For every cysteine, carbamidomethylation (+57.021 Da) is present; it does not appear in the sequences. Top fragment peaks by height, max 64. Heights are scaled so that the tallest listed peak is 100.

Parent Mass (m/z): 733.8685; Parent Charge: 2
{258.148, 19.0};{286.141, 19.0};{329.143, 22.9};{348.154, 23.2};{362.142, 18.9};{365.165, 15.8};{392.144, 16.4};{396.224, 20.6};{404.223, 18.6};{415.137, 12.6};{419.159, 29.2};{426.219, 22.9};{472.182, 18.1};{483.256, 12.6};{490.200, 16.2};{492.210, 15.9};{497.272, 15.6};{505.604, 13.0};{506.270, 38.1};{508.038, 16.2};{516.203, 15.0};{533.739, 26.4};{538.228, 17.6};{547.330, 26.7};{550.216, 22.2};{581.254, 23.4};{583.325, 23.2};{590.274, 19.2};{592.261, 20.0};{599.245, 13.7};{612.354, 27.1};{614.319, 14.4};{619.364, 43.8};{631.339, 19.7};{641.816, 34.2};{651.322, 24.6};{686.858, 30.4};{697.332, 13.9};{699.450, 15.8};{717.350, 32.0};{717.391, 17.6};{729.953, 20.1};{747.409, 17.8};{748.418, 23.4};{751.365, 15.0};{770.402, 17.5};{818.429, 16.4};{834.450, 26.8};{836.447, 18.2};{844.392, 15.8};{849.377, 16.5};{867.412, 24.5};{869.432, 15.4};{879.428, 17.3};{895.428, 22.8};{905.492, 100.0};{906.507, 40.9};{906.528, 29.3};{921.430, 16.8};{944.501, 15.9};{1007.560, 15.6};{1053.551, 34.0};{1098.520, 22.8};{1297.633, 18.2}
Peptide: GLDEFASQLPAYR (99%)
Modifications: none; Elemental formula: C66H99N17O21; Calculated monoisotopic mass: 1465.7201 Da; Precursor mass error: +1.6 ppm; Source protein: Copper amine oxidase-like domain-containing protein (Cthe_1912, A3DGQ2); Taxon: Acetivibrio thermocellus; Precursor neutral mass: 1465.722 Da; Stretches of unproven order: G1-D3, E4-F5, P10-R13
Peak identities:
m/z 258.15: a3
m/z 286.14: b3
m/z 506.27: y4
m/z 619.36: y5
m/z 747.41: y6
m/z 834.45: y7
m/z 905.49: y8

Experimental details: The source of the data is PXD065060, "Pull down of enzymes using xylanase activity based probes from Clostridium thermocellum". Organism(s): Acetivibrio thermocellus DSM 2360. The sample: strain: DSM 2360; material: secretome; medium: MTC medium with cellobiose. Digestion protease: trypsin. These spectra were measured on timsTOF HT.